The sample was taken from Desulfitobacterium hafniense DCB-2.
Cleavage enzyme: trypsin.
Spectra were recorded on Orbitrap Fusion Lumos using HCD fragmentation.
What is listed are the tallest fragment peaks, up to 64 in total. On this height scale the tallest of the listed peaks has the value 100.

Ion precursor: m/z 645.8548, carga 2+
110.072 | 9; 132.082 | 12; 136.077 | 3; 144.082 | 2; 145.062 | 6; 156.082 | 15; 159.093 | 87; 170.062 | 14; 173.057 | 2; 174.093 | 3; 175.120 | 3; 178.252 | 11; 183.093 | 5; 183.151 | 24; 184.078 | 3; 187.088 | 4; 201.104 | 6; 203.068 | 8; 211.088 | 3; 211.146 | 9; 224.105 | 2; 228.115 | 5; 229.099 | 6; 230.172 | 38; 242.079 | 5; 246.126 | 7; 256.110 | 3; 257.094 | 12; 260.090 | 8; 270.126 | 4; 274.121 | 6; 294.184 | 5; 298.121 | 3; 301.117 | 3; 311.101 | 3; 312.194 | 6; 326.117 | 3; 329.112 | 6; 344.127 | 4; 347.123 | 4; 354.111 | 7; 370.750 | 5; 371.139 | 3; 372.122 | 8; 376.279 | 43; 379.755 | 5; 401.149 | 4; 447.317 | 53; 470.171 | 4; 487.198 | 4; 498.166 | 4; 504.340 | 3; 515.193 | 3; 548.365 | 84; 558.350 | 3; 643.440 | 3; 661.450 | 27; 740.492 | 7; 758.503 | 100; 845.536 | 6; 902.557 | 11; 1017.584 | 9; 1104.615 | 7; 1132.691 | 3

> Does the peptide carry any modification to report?
Yes. To report: a TMT 6/10/11-plex tag on K10.

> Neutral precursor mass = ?
Neutral mass = 2 × (m/z − 1.00728) = 1289.695 Da.

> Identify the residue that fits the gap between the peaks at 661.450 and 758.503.
With a residue mass of 97.053, proline (P) matches the gap of 97.053.

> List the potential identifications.
* WSDGSPLTAK(+229.16) 99%

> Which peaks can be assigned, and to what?
y1 at 376.279 | y2 at 447.317 | y3 at 548.365 | y4 at 661.450 | y5 at 758.503 | y5^2 at 379.755 | y6 at 845.536 | y7 at 902.557 | y8 at 1017.584 | y9 at 1104.615 | b2 at 274.121 | y4-18 at 643.440 | y5-18 at 740.492 | y5-18^2 at 370.750 | b2-18 at 256.110 | b3-18 at 371.139 | b5-18 at 515.193 | a2 at 246.126 | int. GS at 145.062 | int. DG at 173.057 | int. PL-28 at 183.151 | int. SD at 203.068 | int. PL at 211.146 | int. SDG-18 at 242.079 | int. SDG at 260.090 | int. PLT-18 at 294.184 | int. PLT at 312.194 | int. SDGS at 347.123 | Imm-W at 159.093 | cleaved tag at 230.172

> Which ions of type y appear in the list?
y1, y2, y3, y4, y5, y6, y7, y8 and y9.

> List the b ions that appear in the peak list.
b2.